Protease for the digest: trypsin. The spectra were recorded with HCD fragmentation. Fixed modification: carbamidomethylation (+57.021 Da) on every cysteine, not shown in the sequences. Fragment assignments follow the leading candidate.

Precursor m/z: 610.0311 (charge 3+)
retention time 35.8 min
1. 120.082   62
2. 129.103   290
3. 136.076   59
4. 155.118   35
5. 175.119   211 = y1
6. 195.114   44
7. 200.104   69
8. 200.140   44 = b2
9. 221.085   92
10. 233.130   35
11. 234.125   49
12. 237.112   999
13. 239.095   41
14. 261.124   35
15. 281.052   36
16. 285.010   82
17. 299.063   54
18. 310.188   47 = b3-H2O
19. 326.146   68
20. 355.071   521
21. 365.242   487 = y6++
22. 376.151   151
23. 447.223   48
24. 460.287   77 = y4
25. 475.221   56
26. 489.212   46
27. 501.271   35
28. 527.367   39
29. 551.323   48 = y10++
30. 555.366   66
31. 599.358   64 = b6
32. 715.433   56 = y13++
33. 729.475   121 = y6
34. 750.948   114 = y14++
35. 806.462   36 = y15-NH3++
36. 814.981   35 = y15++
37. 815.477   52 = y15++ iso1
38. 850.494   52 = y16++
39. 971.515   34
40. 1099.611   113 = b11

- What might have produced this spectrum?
  KAQASLKSGLDLRSVVR (confident, 99%)

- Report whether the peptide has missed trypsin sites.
  3 missed, following K1, K7 and R13.

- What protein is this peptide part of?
  MOB kinase activator 3C (MOB3C, Q70IA8), residues 33 to 49.

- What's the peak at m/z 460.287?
  You are looking at y4 at m/z 460.287, which corresponds to the last 4 residues (SVVR), charge 1+.

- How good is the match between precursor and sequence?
  A theoretical m/z of 610.0303 puts the error at +1.3 ppm.